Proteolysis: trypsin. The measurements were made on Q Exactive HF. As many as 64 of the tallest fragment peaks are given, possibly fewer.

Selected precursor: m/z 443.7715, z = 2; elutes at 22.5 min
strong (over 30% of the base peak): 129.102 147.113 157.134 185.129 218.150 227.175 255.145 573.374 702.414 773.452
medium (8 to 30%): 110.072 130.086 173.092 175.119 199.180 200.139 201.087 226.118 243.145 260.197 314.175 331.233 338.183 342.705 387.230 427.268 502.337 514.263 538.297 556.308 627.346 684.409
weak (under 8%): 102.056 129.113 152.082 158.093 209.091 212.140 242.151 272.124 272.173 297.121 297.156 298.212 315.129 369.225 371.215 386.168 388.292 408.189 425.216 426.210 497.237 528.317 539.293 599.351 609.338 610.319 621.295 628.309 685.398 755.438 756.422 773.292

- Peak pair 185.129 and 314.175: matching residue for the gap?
  It works out to 129.046, which fits glutamate (E) (residue mass 129.043).

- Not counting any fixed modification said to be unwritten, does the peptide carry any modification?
  No modification to report.

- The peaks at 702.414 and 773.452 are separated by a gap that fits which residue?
  Peak-to-peak difference 71.038; matches alanine (A), residue mass 71.037.

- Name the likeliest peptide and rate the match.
  IAEANKLK
Confidence in the match: confident
Lower-ranked matches: none

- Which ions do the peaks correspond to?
  147.113 [y1], 260.197 [y2], 388.292 [y3], 502.337 [y4], 573.374 [y5], 702.414 [y6], 773.452 [y7], 387.230 [y7 2+], 185.129 [b2], 314.175 [b3], 627.346 [b6], 129.102 [y1-H2O], 130.086 [y1-NH3], 684.409 [y6-H2O], 342.705 [y6-H2O 2+], 755.438 [y7-H2O], 756.422 [y7-NH3], 609.338 [b6-H2O], 610.319 [b6-NH3], 157.134 [a2], 599.351 [a6], 173.092 [int. AE-CO], 201.087 [int. AE], 243.145 [int. NK], 272.124 [int. AEA], 297.121 [int. EAN-H2O], 315.129 [int. EAN], 386.168 [int. AEAN], 427.268 [int. ANKL], 102.056 [imm E]

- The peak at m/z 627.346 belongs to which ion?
  m/z 627.346 is labelled b6, which refers to the first 6 residues (IAEANK), charge 1+.

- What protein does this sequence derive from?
  Erlin-2 (ERLIN2, O94905), residues 268 to 275.

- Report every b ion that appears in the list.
  b2, b3 and b6.